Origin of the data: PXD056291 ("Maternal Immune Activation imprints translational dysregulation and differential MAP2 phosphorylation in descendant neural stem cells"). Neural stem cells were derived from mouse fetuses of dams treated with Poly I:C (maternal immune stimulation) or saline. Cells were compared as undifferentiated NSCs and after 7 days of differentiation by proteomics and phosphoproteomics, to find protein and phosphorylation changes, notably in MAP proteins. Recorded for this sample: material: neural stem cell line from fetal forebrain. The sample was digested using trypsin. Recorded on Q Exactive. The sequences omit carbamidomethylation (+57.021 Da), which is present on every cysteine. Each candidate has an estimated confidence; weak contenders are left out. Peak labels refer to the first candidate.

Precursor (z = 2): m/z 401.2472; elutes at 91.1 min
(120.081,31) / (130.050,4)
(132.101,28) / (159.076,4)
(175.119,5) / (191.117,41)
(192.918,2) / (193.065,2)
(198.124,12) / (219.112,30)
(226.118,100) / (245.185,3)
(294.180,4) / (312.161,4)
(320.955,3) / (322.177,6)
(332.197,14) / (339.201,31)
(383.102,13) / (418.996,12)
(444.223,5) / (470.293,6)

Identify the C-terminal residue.
That is leucine or isoleucine (L/I).

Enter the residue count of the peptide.
The peptide is 7 residues long.

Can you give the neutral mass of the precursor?
800.480 Da, which is the difference m/z − 1.00728 multiplied by 2.

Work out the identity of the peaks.
  226.12 internal-PQ
  191.12 a_2
  339.20 internal-IPQ
  120.08 F immonium
  219.11 b_2
  132.10 y_1
  332.20 b_3
  198.12 internal-PQ-28
  470.29 y_4
  245.19 y_2

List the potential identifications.
AFIPQLL [very likely, 95%]

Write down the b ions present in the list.
b2 and b3.

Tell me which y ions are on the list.
y1, y2 and y4.